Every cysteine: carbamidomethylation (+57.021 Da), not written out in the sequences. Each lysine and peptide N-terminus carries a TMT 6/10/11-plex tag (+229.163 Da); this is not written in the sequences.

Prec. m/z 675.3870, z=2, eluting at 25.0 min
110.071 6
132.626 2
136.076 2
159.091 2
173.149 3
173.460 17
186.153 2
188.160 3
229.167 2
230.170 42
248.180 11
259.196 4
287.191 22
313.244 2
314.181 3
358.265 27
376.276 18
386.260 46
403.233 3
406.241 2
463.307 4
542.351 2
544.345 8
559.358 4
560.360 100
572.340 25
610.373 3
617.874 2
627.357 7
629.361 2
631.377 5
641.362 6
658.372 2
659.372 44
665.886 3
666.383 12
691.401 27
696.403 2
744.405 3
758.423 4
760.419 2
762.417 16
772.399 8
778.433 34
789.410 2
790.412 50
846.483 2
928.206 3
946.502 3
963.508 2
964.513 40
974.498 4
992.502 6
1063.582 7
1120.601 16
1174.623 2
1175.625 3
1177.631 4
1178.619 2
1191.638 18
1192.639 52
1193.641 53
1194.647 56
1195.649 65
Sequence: GVWSMPSK
Probability: 99%
Mass error: +1.2 ppm; Intensity explained: 60%; Source protein: Palmitoyl-protein thioesterase ABHD10, mitochondrial (ABHD10, Q9NUJ1); Taxon: Homo sapiens; Precursor neutral mass: 1348.759 Da; Stretches of unproven order: none
Labelled peaks: [(560.360, "y3+"), (790.412, "b5+"), (386.260, "b2+"), (659.372, "b4+"), (230.170, "cleaved tag"), (964.513, "y6+"), (778.433, "y5+"), (691.401, "y4+"), (358.265, "a2+"), (572.340, "b3+"), (287.191, "b1+"), (376.276, "y1+"), (762.417, "a5+"), (666.383, "prec-H2O++"), (772.399, "b5-H2O+"), (544.345, "a3+"), (1063.582, "y7+"), (641.362, "b4-H2O+"), (631.377, "a4+"), (974.498, "b7+"), (463.307, "y2+"), (259.196, "a1+"), (946.502, "y6-H2O+"), (159.091, "imm W"), (760.419, "y5-H2O+"), (542.351, "y3-H2O+")]

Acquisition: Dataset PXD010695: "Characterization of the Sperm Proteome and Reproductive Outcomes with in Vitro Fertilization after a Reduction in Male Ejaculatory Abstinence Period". Species sampled: Homo sapiens. Recorded for this sample: material: sperm from semen; clinical group: normal. Protein digestion was performed with trypsin. The spectra come from Orbitrap Fusion, and fragmentation was by HCD.